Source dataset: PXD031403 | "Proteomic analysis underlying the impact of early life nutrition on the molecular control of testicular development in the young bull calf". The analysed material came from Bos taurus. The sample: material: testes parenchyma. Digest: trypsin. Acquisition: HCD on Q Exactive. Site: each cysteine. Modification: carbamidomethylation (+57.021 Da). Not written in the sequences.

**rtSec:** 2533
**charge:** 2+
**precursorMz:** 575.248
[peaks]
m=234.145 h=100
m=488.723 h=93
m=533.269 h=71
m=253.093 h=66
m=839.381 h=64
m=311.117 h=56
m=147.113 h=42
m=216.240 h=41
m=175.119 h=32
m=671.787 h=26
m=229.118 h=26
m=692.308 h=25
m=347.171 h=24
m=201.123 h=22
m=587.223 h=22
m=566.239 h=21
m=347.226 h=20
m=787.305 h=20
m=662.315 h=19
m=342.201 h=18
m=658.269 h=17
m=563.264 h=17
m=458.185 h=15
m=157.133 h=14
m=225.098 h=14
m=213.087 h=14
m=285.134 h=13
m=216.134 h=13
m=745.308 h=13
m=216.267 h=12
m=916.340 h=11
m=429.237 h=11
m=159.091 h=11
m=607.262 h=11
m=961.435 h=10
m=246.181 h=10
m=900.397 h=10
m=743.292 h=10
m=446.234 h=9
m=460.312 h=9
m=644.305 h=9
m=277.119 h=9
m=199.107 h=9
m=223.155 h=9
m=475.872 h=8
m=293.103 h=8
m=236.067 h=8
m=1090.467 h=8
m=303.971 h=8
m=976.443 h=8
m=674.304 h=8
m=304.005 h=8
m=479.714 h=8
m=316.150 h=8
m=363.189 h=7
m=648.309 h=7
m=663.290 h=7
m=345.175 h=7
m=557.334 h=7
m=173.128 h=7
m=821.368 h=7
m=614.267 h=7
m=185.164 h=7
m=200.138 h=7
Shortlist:
  [+42.0106]-MHFEAEESK | very high
Backbone bonds with an ion: 8 of 8; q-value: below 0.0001; Source protein: Tumor necrosis factor alpha-induced protein 8 (TNFAIP8, A4IF78); Position in protein: 1-9; Measured neutral mass: 1148.481 Da; Order taken from the database: none
Fragment assignments: 147.113 -> y_1 | 216.134 -> y_2-H2O | 234.145 -> y_2 | 277.119 -> FE internal | 285.134 -> HF internal | 293.103 -> b_2-H2O | 311.117 -> b_2 | 345.175 -> y_3-H2O | 363.189 -> y_3 | 458.185 -> b_3 | 479.714 -> y_8-H2O²⁺ | 488.723 -> y_8²⁺ | 563.264 -> y_5 | 566.239 -> precursor-H2O²⁺ | 587.223 -> b_4 | 658.269 -> b_5 | 674.304 -> y_6-H2O | 692.308 -> y_6 | 787.305 -> b_6 | 821.368 -> y_7-H2O | 839.381 -> y_7 | 916.340 -> b_7 | 976.443 -> y_8